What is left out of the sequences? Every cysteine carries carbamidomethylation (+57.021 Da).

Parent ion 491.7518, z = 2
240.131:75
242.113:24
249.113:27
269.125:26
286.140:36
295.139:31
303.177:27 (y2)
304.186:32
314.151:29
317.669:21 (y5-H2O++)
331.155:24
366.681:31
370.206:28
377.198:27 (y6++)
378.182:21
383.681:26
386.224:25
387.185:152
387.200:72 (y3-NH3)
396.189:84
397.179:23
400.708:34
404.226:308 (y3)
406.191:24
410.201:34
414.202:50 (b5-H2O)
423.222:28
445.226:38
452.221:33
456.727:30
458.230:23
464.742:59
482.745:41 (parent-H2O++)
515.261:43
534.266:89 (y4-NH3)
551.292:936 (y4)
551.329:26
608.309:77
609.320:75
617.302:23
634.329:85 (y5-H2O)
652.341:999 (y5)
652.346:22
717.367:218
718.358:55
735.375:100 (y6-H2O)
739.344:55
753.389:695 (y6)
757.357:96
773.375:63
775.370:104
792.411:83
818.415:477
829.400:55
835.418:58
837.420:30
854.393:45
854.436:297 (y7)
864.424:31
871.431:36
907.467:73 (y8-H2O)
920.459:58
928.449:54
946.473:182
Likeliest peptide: GATTTFTQR [99%]
Mods: none
Elemental formula: C41H67N13O15
Calculated monoisotopic mass: 981.4880 Da
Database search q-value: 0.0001
Source protein: ABC-type sulfate transport system, periplasmic component (CCNA_00288, A0A0H3C475)
Observed mass: 981.489 Da
Order taken from the database: G1-A2, Q8-R9

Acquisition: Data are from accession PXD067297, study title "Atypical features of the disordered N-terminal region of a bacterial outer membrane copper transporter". The material is from Caulobacter vibrioides NA1000. Recorded for this sample: strain: NA1000; medium: PYE. The proteins underwent trypsin digestion. For these measurements the instrument was timsTOF Pro.